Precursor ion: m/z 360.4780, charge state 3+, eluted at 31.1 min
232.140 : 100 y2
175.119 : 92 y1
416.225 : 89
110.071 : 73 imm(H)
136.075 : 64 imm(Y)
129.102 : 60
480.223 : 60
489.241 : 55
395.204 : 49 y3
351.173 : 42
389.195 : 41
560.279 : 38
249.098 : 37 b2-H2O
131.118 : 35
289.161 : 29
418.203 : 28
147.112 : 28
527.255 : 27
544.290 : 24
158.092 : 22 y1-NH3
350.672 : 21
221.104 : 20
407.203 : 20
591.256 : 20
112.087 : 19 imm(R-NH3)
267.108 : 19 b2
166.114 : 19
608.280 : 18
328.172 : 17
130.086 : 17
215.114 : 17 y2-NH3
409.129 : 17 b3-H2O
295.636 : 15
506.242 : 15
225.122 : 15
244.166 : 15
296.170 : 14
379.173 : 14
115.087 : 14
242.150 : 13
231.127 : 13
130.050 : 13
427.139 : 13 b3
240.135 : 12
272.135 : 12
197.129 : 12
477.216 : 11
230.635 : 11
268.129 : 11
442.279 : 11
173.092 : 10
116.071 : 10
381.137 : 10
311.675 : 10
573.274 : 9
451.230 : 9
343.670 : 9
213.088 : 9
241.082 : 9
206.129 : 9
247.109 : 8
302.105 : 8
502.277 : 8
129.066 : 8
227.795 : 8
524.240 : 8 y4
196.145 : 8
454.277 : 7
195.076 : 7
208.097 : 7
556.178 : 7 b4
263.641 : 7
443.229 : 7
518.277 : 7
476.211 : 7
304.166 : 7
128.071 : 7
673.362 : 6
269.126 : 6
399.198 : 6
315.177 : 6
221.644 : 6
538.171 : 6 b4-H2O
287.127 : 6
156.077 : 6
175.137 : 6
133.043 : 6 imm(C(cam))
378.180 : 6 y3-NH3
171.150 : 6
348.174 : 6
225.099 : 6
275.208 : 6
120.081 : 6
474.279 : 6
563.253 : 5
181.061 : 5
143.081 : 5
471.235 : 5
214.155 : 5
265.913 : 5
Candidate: EHC(+57.02)EEYGR (prob. 0.99)
Formula: C43H62N14O17S; Calculated monoisotopic mass: 1078.4138 Da; Error: -1.5 ppm; From protein: RNA-splicing ligase RtcB homolog (Rtcb, Q99LF4); Position in protein: 191-198; Precursor neutral mass: 1078.412 Da; Order taken from the database: E1-H2

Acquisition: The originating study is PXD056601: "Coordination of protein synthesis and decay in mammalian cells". Taxonomy: Mus musculus. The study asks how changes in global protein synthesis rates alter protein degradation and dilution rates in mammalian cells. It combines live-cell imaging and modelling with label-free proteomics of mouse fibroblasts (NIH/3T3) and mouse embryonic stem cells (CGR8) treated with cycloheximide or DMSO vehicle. The digestion used trypsin. Note that the data were acquired on Orbitrap Exploris 480 with HCD fragmentation.